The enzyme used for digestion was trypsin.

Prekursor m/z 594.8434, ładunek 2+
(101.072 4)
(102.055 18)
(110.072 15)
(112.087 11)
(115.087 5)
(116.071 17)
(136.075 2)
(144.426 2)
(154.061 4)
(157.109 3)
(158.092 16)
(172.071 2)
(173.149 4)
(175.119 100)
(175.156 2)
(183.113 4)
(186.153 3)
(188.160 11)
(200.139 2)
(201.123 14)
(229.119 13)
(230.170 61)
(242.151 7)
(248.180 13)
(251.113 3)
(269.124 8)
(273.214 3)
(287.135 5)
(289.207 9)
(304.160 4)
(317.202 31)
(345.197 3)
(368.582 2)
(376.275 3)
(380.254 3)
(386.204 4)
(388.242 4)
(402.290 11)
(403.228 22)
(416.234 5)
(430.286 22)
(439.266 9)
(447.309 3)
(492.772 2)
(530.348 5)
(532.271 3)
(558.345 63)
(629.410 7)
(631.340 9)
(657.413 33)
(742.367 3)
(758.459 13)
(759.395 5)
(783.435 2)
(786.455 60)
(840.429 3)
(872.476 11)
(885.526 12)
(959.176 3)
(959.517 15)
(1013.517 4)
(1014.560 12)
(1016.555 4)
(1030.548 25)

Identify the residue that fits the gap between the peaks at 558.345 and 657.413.
A residue mass of 99.068, that of valine (V), matches the observed gap of 99.068.

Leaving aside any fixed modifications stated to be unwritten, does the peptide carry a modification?
Yep: a TMT 6/10/11-plex tag on the N-terminus.

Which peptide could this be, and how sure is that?
[TMT6plex]-SLQVEVER
Est. probability: 99%

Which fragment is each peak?
101.07 imm Q
102.06 imm E
112.09 imm R-NH3
157.11 y1-H2O
158.09 y1-NH3
175.12 y1
201.12 VE-CO internal
229.12 VE internal
230.17 cleaved tag
242.15 LQ internal
287.14 y2-NH3
289.21 a1
304.16 y2
317.20 b1
386.20 y3-NH3
402.29 a2
403.23 y3
430.29 b2
530.35 a3
532.27 y4
558.35 b3
631.34 y5
657.41 b4
742.37 y6-NH3
758.46 a5
759.40 y6
786.46 b5
872.48 y7
885.53 b6
1014.56 b7

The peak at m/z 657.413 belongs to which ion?
The peak at m/z 657.413 is the ion b4, which here means the first 4 residues (SLQV), charge 1+.

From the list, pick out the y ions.
y1, y2, y3, y4, y5, y6 and y7.